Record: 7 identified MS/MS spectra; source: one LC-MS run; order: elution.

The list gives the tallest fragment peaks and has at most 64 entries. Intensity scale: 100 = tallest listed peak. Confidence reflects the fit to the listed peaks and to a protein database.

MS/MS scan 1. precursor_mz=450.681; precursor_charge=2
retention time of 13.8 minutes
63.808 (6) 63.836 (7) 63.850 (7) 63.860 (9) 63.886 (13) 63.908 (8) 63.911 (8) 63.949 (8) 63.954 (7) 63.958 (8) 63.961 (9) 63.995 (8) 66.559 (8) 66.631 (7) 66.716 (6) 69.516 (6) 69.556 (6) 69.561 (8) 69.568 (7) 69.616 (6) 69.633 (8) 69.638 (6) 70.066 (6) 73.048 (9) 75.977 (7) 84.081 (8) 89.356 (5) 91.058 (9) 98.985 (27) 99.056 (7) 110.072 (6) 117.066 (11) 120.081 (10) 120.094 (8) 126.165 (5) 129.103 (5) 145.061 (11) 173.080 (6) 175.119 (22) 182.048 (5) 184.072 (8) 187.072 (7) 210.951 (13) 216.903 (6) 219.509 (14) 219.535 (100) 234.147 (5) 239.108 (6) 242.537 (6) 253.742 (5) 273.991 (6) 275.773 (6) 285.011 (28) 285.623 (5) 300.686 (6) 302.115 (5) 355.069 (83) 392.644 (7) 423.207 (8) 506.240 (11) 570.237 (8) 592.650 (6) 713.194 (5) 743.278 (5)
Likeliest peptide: GSGEM(ox)M(ox)TR
Confidence: good
Elemental formula: C32H57N11O15S2
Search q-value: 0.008
Fragment assignments:
y1 +R 175.119
y3 +M(ox)T 423.207
y4 +M(ox) 570.237
y4^2 285.623
b2 +GS 145.061
y4-CH4SO 506.240
b3-H2O 184.072
a2 117.066

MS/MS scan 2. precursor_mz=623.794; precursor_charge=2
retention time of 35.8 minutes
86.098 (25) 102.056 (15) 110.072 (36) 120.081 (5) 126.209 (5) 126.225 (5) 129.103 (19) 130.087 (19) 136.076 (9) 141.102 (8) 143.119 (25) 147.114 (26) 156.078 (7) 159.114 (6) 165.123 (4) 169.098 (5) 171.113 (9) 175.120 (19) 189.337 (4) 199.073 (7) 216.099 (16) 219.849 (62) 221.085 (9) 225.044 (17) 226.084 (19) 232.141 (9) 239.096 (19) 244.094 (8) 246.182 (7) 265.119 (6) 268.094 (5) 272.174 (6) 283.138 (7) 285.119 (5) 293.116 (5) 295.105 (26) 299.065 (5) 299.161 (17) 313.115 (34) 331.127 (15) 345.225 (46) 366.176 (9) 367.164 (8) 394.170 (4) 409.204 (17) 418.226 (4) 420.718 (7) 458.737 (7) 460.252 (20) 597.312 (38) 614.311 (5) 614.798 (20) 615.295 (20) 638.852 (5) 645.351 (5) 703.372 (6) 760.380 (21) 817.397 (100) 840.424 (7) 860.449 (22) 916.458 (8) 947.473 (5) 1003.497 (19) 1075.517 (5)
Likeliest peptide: ENSVGYHDIGR
Confidence: firm
Elemental formula: C52H79N17O19
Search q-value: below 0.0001
Fragment assignments:
y1 +R 175.120
y2 +G 232.141
y3 +I 345.225
y4 +D 460.252
y5 +H 597.312
y5^2 299.161
y6 +Y 760.380
y7 +G 817.397
y7^2 409.204
y8 +V 916.458
y8^2 458.737
y9 +S 1003.497
b2 +EN 244.094
b3 +S 331.127
b7^2 394.170
b2-H2O 226.084
b3-H2O 313.115
a1 102.056
a2 216.099
precursor-H2O^2 614.798
internal IG-CO 143.119
internal IG 171.113
internal HDI 366.176
imm L/I 86.098
imm H 110.072
imm Y 136.076
precursor-H2O^2 isotope 615.295

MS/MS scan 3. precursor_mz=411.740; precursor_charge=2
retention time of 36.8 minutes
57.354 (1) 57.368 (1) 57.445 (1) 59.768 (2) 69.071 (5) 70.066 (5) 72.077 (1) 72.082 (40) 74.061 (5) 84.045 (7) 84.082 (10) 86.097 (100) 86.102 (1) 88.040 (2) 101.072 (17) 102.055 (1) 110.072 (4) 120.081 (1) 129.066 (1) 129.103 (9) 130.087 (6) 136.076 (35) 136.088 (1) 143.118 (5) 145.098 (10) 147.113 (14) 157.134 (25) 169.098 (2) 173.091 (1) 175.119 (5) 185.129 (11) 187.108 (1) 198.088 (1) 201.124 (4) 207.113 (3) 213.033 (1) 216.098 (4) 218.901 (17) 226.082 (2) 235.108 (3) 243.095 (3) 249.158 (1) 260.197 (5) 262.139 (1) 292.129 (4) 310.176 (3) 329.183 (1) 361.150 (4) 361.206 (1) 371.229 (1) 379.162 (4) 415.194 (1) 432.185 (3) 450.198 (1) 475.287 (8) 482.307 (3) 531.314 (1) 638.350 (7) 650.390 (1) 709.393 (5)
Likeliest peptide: IAYSQIK
Confidence: firm
Elemental formula: C38H63N9O11
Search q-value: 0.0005
Fragment assignments:
y1 +K 147.113
y2 +I 260.197
y4 +SQ 475.287
y5 +Y 638.350
y6 +A 709.393
b2 +IA 185.129
y1-H2O 129.103
y1-NH3 130.087
y3-NH3 371.229
a2 157.134
internal SQ-H2O 198.088
internal AY-CO 207.113
internal SQ 216.098
internal AY 235.108
internal SQI 329.183
internal YSQ-H2O 361.150
internal YSQ 379.162
internal AYSQ 450.198
imm Q-NH3 84.045
imm K-NH3 84.082
imm L/I 86.097
imm Q 101.072
imm Y 136.076

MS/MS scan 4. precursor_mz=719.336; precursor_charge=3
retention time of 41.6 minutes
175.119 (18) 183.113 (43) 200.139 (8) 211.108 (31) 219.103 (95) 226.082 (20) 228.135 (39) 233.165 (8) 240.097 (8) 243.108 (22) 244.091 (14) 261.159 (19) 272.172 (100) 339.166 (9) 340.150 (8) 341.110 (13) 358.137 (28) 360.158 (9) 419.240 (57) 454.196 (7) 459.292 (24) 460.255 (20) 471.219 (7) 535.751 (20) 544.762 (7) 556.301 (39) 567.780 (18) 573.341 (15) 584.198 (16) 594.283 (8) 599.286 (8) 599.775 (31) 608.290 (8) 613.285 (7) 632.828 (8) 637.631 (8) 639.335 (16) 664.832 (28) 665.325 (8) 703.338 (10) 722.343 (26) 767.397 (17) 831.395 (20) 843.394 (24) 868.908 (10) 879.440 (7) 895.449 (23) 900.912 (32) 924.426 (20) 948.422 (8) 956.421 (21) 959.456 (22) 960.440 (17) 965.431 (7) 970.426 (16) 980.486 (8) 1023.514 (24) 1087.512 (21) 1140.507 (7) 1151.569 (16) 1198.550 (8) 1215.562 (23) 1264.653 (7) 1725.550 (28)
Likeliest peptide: LNQDNQDIQQQQM(ox)HFPR
Confidence: firm
Elemental formula: C89H138N30O31S
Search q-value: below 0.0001
Fragment assignments:
y1 +R 175.119
y2 +P 272.172
y3 +F 419.240
y4 +H 556.301
y5 +M(ox) 703.338
y6 +Q 831.395
y7 +Q 959.456
y8 +Q 1087.512
y9 +Q 1215.562
y9^2 608.290
y10^2 +I 664.832
y11^2 +D 722.343
y13^2 +NQ 843.394
y14^2 +D 900.912
b2 +LN 228.135
b4 +QD 471.219
y5-CH4SO 639.335
y6-CH4SO 767.397
y7-CH4SO 895.449
y8-CH4SO 1023.514
y8-NH3^2 535.751
y9-CH4SO 1151.569
y9-NH3 1198.550
y9-NH3^2 599.775
y10-CH4SO 1264.653
y10-CH4SO^2 632.828
y14-CH4SO^2 868.908
y15-NH3^2 956.421
b2-NH3 211.108
b3-NH3 339.166
b4-NH3 454.196
a2 200.139
internal NQ 243.108
internal NQD 358.137

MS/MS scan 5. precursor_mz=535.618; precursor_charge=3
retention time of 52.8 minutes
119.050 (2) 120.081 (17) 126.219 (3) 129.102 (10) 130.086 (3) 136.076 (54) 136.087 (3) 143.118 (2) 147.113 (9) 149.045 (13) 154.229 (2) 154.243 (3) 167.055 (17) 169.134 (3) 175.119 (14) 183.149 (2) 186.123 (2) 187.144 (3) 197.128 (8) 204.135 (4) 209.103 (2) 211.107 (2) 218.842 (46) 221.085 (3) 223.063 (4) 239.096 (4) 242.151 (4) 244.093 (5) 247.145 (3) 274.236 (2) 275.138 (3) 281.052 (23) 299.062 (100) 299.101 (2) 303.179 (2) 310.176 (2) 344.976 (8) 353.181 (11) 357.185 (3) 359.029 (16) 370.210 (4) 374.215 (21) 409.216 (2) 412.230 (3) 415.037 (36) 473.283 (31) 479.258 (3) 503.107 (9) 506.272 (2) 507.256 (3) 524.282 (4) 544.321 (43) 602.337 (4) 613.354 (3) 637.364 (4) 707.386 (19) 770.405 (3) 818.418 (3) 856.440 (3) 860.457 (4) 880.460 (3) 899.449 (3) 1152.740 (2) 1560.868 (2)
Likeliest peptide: QLQATLDQYAVAQR
Confidence: firm
Elemental formula: C69H113N21O23
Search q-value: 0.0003
Fragment assignments:
y1 +R 175.119
y2 +Q 303.179
y3 +A 374.215
y4 +V 473.283
y5 +A 544.321
y6 +Y 707.386
b2 +QL 242.151
b3 +Q 370.210
b7 770.405
y3-NH3 357.185
y7-NH3 818.418
b3-NH3 353.181
b5-H2O 524.282
b6-H2O 637.364
b8-H2O 880.460
imm Y 136.076

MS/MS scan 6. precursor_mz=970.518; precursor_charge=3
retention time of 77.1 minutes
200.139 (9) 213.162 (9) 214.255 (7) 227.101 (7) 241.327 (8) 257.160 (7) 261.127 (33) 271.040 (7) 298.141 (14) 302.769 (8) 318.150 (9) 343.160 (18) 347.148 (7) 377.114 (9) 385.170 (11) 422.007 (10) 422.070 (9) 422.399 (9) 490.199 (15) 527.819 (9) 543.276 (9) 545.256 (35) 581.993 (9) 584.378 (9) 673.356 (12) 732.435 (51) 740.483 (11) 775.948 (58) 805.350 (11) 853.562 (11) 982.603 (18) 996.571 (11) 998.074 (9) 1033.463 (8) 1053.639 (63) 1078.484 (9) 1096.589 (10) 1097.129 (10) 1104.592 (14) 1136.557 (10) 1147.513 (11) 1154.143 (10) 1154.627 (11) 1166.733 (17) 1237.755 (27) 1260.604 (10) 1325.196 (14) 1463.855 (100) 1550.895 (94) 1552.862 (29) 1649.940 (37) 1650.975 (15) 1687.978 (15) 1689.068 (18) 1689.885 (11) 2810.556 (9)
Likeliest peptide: LM(ox)GGDLDSLDNLVSPEAIAELRPVIQK
Confidence: firm
Elemental formula: C126H213N33O43S
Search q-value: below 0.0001
Fragment assignments:
y5 584.378
y6 +R 740.483
y7 +L 853.562
y8 +E 982.603
y9 +A 1053.639
y10 +I 1166.733
y11 +A 1237.755
y13 +PE 1463.855
y13^2 732.435
y14 +S 1550.895
y14^2 775.948
y15 +V 1649.940
y18^2 +DNL 996.571
y21^2 +DSL 1154.143
y25^2 1325.196
b2 +LM(ox) 261.127
b3 +G 318.150
b5 +GD 490.199
b8 +LDS 805.350
b10 +LD 1033.463
b11 +N 1147.513
y2-H2O 257.160
internal LV 213.162
internal PEA 298.141
internal LDN 343.160
internal M(ox)GGD 377.114
internal SPEA 385.170

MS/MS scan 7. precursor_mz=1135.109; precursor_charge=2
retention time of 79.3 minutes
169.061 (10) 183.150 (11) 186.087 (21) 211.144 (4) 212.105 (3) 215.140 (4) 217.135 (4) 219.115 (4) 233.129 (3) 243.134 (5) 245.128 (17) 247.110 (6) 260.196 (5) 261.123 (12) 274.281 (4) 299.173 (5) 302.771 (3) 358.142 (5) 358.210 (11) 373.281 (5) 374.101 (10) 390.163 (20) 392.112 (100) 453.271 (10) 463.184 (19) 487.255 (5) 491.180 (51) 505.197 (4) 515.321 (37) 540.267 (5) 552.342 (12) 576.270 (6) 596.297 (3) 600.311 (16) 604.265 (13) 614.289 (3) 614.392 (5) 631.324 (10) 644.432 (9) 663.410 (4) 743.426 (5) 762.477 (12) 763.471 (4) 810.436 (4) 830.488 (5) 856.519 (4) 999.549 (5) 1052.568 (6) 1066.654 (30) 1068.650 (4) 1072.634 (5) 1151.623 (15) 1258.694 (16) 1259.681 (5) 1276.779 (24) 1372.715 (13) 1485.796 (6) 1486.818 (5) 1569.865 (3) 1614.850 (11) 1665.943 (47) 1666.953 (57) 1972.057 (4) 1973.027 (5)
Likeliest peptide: DEM(ox)VLPYEPIPIIEVPTLGK
Confidence: good
Elemental formula: C105H169N21O32S
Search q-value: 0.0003
Fragment assignments:
y5 515.321
y6 +V 614.392
y7 +E 743.426
y8 +I 856.519
y10 +PI 1066.654
y12 +PI 1276.779
y15 +PYE 1665.943
b3 +DEM(ox) 392.112
b4 +V 491.180
b5 +L 604.265
b3-H2O 374.101
b5-CH4SO 540.267
a4 463.184
a5 576.270
internal LP-CO 183.150
internal LP 211.144
internal TL 215.140
internal M(ox)V-CO 219.115
internal PY-CO 233.129
internal IE 243.134
internal M(ox)V 247.110
internal PY 261.123
internal PYE 390.163
internal PIIE 453.271
internal PIIEV 552.342
internal PIPIIE 663.410
y15 isotope 1666.953
Another precursor seems to contribute: GQLPFIELNGEEIADSAIIIK (2+), giving b2 186.087, y2 260.196, b3 299.173, y3 373.281, y6 644.432, y12 1258.694, y15 1614.850, y18 1972.057

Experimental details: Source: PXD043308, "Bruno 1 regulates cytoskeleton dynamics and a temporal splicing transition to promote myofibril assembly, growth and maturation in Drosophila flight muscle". Sample source (organism): Drosophila melanogaster. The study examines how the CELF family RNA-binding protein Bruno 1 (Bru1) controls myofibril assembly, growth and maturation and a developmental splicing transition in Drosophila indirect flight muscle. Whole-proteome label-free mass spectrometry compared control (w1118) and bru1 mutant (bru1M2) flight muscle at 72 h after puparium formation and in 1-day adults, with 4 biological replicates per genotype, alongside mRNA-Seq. Enzyme used for proteolysis: trypsin. Note that the data were acquired on Q Exactive HF with HCD fragmentation.